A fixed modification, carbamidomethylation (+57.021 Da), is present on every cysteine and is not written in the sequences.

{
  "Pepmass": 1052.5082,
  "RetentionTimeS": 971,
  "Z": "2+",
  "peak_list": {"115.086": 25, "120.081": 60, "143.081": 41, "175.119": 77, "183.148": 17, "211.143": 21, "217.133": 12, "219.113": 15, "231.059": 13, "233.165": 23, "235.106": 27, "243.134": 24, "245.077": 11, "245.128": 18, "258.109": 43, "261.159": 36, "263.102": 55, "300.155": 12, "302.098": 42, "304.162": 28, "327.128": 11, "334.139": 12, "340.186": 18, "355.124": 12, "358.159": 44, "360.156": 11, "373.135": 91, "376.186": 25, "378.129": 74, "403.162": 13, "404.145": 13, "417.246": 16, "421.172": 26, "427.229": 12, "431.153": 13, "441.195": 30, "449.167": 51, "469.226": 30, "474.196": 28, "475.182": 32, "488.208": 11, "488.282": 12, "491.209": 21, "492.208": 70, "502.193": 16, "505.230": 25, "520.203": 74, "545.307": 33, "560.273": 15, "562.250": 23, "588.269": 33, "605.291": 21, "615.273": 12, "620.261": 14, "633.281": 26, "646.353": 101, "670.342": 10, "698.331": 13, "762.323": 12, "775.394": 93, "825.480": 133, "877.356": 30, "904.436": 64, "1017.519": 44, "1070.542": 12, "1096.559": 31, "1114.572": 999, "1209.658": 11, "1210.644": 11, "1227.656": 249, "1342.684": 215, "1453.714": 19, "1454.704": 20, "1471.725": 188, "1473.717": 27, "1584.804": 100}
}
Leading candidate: AADDFLEDLPLEETGAIER 99%
PTMs: none; Theoretical neutral mass: 2103.0008 Da; Precursor error: +0.5 ppm; Explained intensity: 85%; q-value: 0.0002
Labelled peaks:
115.086: a2
120.081: immonium F
143.081: b2
175.119: y1
183.148: internal LP-CO
211.143: internal LP
231.059: internal DD
233.165: internal FL-CO
235.106: internal DF-CO
243.134: internal LE
245.077: internal ED
258.109: b3
261.159: internal FL
263.102: internal DF
302.098: internal ADD
304.162: y2
340.186: internal PLE
355.124: b4-H2O
358.159: internal LED
373.135: b4
376.186: internal DFL
378.129: internal DDF
417.246: y3
449.167: internal ADDF
469.226: internal PLEE
488.282: y4
492.208: a5
502.193: b5-H2O
505.230: internal DFLE
520.203: b5
545.307: y5
605.291: a6
615.273: b6-H2O
633.281: b6
646.353: y6
762.323: b7
775.394: y7
877.356: b8
904.436: y8
1017.519: y9
1096.559: y10-H2O
1114.572: y10
1227.656: y11
1342.684: y12
1453.714: y13-H2O
1454.704: y13-NH3
1471.725: y13
1584.804: y14

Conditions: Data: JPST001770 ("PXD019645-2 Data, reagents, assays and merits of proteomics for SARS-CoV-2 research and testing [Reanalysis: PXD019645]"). The protease here was trypsin. Recorded on Orbitrap Fusion Lumos.